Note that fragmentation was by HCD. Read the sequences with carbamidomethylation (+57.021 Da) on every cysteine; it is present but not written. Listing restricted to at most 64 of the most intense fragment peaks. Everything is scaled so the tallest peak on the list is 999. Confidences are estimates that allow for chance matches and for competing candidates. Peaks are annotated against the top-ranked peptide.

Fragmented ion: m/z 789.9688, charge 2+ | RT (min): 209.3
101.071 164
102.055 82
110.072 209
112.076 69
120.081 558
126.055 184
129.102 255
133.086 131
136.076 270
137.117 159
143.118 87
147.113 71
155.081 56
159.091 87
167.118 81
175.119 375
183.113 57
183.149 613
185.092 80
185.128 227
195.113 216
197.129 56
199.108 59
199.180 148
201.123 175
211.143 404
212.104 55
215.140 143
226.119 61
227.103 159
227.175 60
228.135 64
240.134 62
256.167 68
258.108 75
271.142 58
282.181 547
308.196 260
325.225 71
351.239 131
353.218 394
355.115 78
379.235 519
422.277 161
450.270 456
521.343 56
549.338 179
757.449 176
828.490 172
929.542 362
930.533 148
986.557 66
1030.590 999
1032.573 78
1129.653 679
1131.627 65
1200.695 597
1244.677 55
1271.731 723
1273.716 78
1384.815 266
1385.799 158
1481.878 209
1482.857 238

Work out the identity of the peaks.
175.119 = y1+ | 757.449 = y6+ | 828.490 = y7+ | 929.542 = y8+ | 1030.590 = y9+ | 1129.653 = y10+ | 1200.695 = y11+ | 1271.731 = y12+ | 1384.815 = y13+ | 1481.878 = y14+ | 195.113 = b2+ | 308.196 = b3+ | 379.235 = b4+ | 450.270 = b5+ | 549.338 = b6+ | 1032.573 = b11-NH3+ | 1273.716 = b13-H2O+ | 167.118 = a2+ | 351.239 = a4+ | 422.277 = a5+ | 521.343 = a6+ | 183.113 = int. VT-H2O | 183.149 = int. PL-CO | 185.128 = int. LA | 199.180 = int. LL-CO | 201.123 = int. VT | 211.143 = int. PL | 227.175 = int. LL | 228.135 = int. VQ | 256.167 = int. LAA | 258.108 = int. QE | 282.181 = int. PLA | 353.218 = int. PLAA | 101.071 = immonium Q | 102.055 = immonium E

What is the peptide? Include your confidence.
PPLAAVTTAVQELLR (99%)

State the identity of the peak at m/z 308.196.
m/z 308.196 is assigned as b3+, that is, the first 3 residues (PPL), charge 1+.